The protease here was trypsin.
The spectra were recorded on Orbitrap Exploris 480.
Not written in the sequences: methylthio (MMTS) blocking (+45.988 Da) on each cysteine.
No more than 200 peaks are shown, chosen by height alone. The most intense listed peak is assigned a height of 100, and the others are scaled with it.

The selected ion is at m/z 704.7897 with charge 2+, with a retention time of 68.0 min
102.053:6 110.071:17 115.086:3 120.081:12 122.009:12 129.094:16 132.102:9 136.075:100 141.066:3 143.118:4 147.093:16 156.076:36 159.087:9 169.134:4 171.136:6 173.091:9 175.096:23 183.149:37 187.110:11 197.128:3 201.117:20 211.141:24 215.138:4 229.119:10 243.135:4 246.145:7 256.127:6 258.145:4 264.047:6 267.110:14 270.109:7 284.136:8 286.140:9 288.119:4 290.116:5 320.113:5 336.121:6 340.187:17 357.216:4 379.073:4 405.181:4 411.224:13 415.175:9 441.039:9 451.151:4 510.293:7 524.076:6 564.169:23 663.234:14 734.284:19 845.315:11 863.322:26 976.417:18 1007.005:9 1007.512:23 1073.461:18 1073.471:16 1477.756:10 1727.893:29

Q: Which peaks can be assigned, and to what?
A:
imm H	110.071
imm Y	136.075
y1	156.076
LE-CO internal	215.138
LE internal	243.135
y2-NH3	267.110
y2	284.136
AVC internal	320.113
b3	336.121
PLE internal	340.187
PLEA internal	411.224
y3	415.175
AVCM internal	451.151
PLEAV internal	510.293
y4	564.169
y5	663.234
y6	734.284
y7-H2O	845.315
y7	863.322
y8	976.417
y9	1073.461

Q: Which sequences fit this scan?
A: GDYPLEAVCMQH
P(correct): 0.99

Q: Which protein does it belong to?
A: Pyruvate kinase (EOD39_14395, A0A444UG02, Acipenser ruthenus), residues 343 to 354; the same sequence is also encoded elsewhere (other genes: 2).

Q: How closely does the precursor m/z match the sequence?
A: The mass error is +1.9 ppm, as the calculated m/z is 704.7883.

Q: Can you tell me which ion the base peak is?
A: m/z 136.075 is labelled imm Y, which refers to the immonium ion of tyrosine.